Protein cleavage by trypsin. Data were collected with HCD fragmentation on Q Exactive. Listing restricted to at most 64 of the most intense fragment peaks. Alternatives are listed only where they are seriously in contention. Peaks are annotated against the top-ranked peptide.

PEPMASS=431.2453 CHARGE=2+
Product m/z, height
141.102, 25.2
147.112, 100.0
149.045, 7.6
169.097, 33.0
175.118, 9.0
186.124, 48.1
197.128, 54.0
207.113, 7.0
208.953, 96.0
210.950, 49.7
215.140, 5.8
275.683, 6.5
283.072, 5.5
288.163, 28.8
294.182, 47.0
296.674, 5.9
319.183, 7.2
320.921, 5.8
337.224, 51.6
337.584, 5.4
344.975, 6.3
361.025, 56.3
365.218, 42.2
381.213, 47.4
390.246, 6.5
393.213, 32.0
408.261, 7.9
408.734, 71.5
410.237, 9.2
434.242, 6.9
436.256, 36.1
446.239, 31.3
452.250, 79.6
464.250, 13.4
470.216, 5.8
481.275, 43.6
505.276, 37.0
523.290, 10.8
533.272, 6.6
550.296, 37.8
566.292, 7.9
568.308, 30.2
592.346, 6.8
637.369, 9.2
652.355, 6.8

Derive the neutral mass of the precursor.
M = (m/z − 1.00728) × 2 = 860.476 Da.

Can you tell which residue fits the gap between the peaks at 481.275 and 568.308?
Gap: 87.033 | Match: serine (S) | Residue mass: 87.032

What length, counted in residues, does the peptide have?
It has 9 residues.

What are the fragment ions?
147.11 is y1 +K, 294.18 is y2 +F, 381.21 is y3 +S, 452.25 is y4 +A, 523.29 is y5 +A, 410.24 is b5, 481.28 is b6 +A, 568.31 is b7 +S, 434.24 is y4-H2O, 505.28 is y5-H2O, 550.30 is b7-H2O

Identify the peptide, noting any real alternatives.
GIPAAASFK [near certain, 98%]

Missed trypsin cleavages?
There are none.